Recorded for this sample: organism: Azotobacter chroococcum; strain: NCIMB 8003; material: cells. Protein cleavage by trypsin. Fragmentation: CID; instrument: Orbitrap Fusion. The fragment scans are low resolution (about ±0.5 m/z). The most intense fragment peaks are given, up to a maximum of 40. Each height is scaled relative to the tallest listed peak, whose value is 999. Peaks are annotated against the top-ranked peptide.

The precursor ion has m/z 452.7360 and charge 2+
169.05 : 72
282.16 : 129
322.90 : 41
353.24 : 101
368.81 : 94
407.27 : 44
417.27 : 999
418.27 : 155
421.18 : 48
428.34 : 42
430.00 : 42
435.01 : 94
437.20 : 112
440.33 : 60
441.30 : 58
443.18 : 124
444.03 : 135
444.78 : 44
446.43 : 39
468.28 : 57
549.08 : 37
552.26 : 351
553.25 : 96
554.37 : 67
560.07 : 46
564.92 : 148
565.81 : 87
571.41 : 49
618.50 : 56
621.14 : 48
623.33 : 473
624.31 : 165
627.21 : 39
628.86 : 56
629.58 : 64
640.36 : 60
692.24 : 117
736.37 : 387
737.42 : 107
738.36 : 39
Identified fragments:
b2: 169.05
b3: 282.16
b4: 353.24
y6++: 368.81
y7++: 417.27
y3: 437.20
a5: 440.33
prec-H2O++: 444.03
b5: 468.28
y4: 552.26
y4 isotope: 553.25
y5: 623.33
y5 isotope: 624.31
y6: 736.37
y6 isotope: 737.42
ID: APLADFDR
Estimated confidence: confident, 99%
Runners-up: -
Modified residues: none
Molecular formula: C40H61N11O13
Calculated mass: 903.4450 Da
Mass error: +13.7 ppm
Matched intensity: 67%
Backbone bonds with an ion: 5 of 7
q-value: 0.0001